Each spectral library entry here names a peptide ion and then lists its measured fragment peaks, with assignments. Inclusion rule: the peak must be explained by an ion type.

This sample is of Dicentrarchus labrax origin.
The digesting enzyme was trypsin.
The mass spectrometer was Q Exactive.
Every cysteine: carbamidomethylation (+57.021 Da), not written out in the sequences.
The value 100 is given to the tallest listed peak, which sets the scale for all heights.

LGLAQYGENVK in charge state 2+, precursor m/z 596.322
84.045 [5] = imm E-H2O
84.081 [17] = imm K-NH3
86.097 [100] = imm L/I
101.071 [7] = imm Q
129.102 [49] = y1-H2O
130.086 [7] = y1-NH3
136.075 [3] = imm Y
143.118 [9] = a2
147.112 [12] = y1
157.133 [5] = LA-CO internal
171.112 [15] = b2
185.128 [6] = LA internal
200.102 [5] = AQ internal
242.149 [5] = GLA internal
244.093 [2] = EN internal
246.180 [5] = y2
284.196 [17] = b3
301.113 [6] = GEN internal
327.238 [5] = a4
343.200 [3] = y3-NH3
355.233 [5] = b4
360.223 [10] = y3
410.203 [3] = y7-H2O(2+)
446.213 [3] = y8-NH3(2+)
464.177 [3] = YGEN internal
546.286 [19] = y5
709.350 [23] = y6
819.394 [5] = y7-H2O
820.383 [14] = y7-NH3
837.405 [7] = y7
908.446 [13] = y8
1078.549 [4] = y10
Est. probability: 99%

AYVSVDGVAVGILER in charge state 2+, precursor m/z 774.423
136.076 [62] = imm Y
169.097 [16] = VS-H2O internal
171.113 [11] = VA internal
175.119 [38] = y1
187.108 [36] = VS internal
207.113 [75] = a2
215.103 [31] = VD internal
235.108 [100] = b2
334.177 [12] = b3
343.162 [10] = DGVA internal
403.198 [29] = b4-H2O
417.247 [16] = y3
502.263 [40] = b5-H2O
587.350 [29] = y5
686.421 [27] = y6
757.457 [65] = y7
856.526 [12] = y8
913.549 [56] = y9
1028.574 [80] = y10
1127.642 [20] = y11
1214.675 [46] = y12
Est. probability: 99%